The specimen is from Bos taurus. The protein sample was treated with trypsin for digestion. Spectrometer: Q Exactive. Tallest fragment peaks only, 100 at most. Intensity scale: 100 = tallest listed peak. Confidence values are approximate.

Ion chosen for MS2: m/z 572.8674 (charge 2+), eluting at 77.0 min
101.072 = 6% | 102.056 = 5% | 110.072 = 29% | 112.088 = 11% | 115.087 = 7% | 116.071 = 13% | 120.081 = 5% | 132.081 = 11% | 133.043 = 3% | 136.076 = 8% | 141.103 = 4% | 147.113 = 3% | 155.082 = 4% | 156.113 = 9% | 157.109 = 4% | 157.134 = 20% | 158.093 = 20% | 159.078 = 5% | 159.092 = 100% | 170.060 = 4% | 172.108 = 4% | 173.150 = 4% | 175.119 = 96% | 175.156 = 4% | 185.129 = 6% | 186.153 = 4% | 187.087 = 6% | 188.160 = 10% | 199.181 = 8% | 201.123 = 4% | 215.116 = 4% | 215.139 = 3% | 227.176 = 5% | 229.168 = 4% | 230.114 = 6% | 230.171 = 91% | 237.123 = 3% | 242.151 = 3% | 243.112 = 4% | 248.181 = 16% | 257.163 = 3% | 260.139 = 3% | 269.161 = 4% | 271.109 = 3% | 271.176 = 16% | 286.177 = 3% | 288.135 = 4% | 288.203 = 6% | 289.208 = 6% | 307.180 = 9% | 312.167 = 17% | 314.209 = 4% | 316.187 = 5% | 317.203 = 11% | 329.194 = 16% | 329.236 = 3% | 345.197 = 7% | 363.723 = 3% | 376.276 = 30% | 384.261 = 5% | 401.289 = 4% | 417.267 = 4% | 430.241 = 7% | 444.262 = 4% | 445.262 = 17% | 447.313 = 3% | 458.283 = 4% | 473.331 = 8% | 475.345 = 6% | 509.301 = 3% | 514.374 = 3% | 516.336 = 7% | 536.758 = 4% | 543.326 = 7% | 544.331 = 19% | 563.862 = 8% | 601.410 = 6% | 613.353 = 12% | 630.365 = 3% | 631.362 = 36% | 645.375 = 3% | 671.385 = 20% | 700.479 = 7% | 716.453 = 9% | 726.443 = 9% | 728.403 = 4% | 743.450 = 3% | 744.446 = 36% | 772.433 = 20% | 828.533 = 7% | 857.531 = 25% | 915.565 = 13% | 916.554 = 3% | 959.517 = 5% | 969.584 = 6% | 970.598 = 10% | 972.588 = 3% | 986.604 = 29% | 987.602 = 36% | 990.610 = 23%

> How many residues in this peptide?
9 residues in total.

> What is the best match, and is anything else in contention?
ITRYPLLIR
Confidence: highly likely
Runners-up: [TMT6plex]-LRNMLIR [less likely]
More than one sequence is compatible with the scan.

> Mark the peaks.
[(112.09, "imm R-17"), (136.08, "imm Y"), (157.11, "y1-18"), (158.09, "y1-17"), (175.12, "y1"), (215.14, "b2"), (271.18, "y2-17"), (288.20, "y2"), (307.18, "b5-18(2+)"), (316.19, "b5(2+)"), (363.72, "b6-18(2+)"), (384.26, "y3-17"), (401.29, "y3"), (514.37, "y4"), (563.86, "prec-18(2+)"), (613.35, "b5-18"), (631.36, "b5"), (716.45, "a6"), (726.44, "b6-18"), (744.45, "b6"), (857.53, "b7"), (970.60, "b8")]

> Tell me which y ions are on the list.
y1, y2, y3 and y4.

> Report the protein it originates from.
Intersectin 2 (ITSN2, A0A3Q1M100), residues 1344 to 1352.

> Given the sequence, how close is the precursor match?
Calculated m/z: 572.8637; error: +6.5 ppm.

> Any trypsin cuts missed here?
1 skipped, after R3.